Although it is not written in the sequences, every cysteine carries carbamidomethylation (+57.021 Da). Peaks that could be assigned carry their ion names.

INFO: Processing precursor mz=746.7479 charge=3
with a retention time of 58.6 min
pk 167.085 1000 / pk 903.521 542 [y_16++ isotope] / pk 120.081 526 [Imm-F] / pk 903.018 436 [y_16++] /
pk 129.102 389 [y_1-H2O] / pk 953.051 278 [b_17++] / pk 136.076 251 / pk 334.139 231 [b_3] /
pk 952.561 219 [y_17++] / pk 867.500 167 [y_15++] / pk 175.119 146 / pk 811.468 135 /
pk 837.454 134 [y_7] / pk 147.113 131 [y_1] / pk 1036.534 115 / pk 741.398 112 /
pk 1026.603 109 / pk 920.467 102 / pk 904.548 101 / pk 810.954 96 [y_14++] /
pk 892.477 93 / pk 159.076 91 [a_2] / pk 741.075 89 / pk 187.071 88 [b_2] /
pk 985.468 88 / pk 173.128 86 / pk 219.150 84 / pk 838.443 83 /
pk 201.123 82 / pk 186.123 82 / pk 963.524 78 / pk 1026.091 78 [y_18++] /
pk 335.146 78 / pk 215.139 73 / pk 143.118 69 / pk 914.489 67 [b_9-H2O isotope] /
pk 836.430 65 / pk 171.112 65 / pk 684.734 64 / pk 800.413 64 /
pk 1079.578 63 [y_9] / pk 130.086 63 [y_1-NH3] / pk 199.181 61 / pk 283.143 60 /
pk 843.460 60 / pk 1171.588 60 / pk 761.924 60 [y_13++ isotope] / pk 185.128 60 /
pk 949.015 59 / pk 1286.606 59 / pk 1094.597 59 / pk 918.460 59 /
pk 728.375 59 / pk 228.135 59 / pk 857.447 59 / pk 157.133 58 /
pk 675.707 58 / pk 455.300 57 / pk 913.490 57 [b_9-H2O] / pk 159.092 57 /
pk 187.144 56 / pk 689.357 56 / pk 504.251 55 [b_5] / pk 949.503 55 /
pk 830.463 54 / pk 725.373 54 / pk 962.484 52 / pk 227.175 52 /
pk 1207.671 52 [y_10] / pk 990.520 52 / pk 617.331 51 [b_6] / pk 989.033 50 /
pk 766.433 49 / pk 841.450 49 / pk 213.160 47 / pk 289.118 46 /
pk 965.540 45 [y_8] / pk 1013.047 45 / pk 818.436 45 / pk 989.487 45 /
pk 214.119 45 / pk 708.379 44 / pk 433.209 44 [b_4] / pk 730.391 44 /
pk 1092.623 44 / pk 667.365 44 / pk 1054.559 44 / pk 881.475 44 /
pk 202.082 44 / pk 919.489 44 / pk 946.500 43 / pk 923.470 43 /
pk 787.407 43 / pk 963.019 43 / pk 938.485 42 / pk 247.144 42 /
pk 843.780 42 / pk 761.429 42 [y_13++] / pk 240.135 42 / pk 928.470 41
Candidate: DAFVAIVQSVKNKPLFFADK as its M+1 isotope
Conf.: 90%
Also possible: none close
Modified residues: none | Chemical formula: C106H165N25O28 | Calculated monoisotopic mass: 2236.2256 Da | Explained intensity: 41%

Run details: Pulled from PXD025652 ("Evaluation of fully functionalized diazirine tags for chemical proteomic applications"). Sample organism: Homo sapiens. Click to biotin-azide, streptavidin enrichment, on-bead trypsin digestion, TMT10 labeling, high-pH fractionation, nanoLC on Orbitrap Fusion Lumos with MS3 quantification. Proteins were proteolysed with trypsin. Note that the data were acquired on Orbitrap Fusion Lumos with HCD fragmentation.